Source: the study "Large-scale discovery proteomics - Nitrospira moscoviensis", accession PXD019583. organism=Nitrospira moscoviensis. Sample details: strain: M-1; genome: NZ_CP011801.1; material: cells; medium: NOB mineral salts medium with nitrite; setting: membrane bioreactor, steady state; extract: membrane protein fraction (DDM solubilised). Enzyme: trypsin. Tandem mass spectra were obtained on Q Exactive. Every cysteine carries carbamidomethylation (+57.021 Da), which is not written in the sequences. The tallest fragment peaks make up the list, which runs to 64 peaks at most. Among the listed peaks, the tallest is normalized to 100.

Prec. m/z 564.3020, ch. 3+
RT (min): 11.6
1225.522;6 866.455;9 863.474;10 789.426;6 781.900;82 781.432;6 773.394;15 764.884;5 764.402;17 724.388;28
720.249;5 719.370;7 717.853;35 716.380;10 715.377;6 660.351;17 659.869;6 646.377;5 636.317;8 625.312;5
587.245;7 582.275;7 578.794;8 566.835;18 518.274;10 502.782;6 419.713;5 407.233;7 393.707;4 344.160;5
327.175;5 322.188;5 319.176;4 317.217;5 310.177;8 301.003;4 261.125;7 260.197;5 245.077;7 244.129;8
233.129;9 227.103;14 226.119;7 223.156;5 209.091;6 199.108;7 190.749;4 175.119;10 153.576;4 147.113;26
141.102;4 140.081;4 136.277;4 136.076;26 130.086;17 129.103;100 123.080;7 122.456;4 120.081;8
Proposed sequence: KDEADRIVSNRPYK (0.99)
Chemical formula: C72H119N23O24; Theoretical neutral mass: 1689.8798 Da; Precursor mass error: +2.6 ppm; Bond coverage: 9 of 13; Protein: Uncharacterized protein (NITMOv2_0954, A0A0K2G8V4); Species: Nitrospira moscoviensis
Peak annotations: 129.103: y1-H2O+, 130.086: y1-NH3+, 136.076: Y immonium, 147.113: y1+, 226.119: b2-H2O+, 227.103: b2-NH3+, 233.129: PY-CO internal, 244.129: b2+, 245.077: DE internal, 261.125: PY internal, 310.177: y2+, 407.233: y3+, 566.835: y9++, 659.869: y11++, 660.351: y5-NH3+, 715.377: y12-H2O++, 724.388: y12++, 764.402: y6+, 773.394: y13-NH3++, 781.900: y13++, 863.474: y7+